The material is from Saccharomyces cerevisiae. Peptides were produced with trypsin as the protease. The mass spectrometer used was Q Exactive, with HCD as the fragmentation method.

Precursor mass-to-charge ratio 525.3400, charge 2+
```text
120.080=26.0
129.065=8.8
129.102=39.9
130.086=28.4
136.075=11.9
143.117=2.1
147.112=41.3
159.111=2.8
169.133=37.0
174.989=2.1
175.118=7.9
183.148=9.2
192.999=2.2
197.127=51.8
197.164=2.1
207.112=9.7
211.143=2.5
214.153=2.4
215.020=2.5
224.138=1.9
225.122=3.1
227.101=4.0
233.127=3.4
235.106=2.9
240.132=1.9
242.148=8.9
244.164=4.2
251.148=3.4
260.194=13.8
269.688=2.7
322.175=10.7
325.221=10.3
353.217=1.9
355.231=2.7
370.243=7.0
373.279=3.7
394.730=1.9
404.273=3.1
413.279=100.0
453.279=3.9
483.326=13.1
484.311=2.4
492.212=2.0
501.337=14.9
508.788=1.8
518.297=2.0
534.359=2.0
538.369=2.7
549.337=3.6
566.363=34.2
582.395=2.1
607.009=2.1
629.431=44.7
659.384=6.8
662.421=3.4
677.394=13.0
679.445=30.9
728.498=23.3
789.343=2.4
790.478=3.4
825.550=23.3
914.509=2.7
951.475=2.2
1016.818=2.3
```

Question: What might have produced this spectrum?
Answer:
1. [Gln->pyro-Glu]-QIPVKQLIK, 99%

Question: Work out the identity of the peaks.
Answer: 129.10: y1-H2O; 130.09: y1-NH3; 147.11: y1; 183.15: internal IP-CO; 197.13: a2; 207.11: b2-H2O; 211.14: internal IP; 214.15: internal QL-CO; 225.12: b2; 242.15: internal QL; 260.19: y2; 322.18: b3; 325.22: internal PVK; 355.23: internal QLI; 370.24: internal KQL; 373.28: y3; 413.28: y7^2+; 453.28: internal PVKQ; 483.33: y4-H2O; 484.31: y4-NH3; 501.34: y4; 549.34: b5; 566.36: internal PVKQL; 629.43: y5; 659.38: b6-H2O; 677.39: b6; 679.45: internal PVKQLI; 728.50: y6; 790.48: b7; 825.55: y7

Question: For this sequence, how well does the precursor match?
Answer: Theoretical m/z 525.3395; mass error +0.9 ppm.

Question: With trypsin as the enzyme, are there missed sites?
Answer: 1, after K5.